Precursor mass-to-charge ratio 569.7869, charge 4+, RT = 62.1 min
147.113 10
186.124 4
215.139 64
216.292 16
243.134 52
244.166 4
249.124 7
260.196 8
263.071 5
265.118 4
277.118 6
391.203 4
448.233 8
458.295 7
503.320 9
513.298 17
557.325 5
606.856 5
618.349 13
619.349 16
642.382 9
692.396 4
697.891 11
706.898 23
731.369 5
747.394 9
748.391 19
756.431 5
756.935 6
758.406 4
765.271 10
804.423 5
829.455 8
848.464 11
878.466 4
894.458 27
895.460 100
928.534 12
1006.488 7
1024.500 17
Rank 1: M(ox)DSTANEVEAVK(cam)VHSFPTLK, 0.90
Mods: oxidation on M1 and carbamidomethylation on K12 | Elemental formula: C98H158N26O34S | Monoisotopic mass: 2275.1154 Da | Intensity explained: 23% | Bonds covered: 12 of 19 | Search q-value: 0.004 | From protein: Protein disulfide-isomerase (P4HB, P05307) | Neutral mass: 2275.118 Da | Order not fixed by the main ion series: M1-D2, S3-E7, S15-F16, P17-T18
Assigned peaks: y1 = 147.113, y2 = 260.196, y4 = 458.295, y6 = 692.396, y7 = 829.455, y8 = 928.534, y9^2 = 557.325, y10^2 = 606.856, y11^2 = 642.382, y12^2 = 706.898, y13^2 = 756.431, b2 = 263.071, b7 = 765.271, y12-18^2 = 697.891, y13^2+i = 756.935

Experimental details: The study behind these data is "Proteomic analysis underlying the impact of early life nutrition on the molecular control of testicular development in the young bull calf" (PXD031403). The analysed material came from Bos taurus. Experimental condition: material: testes parenchyma. The protease here was trypsin. How were the spectra acquired? On Q Exactive, using HCD.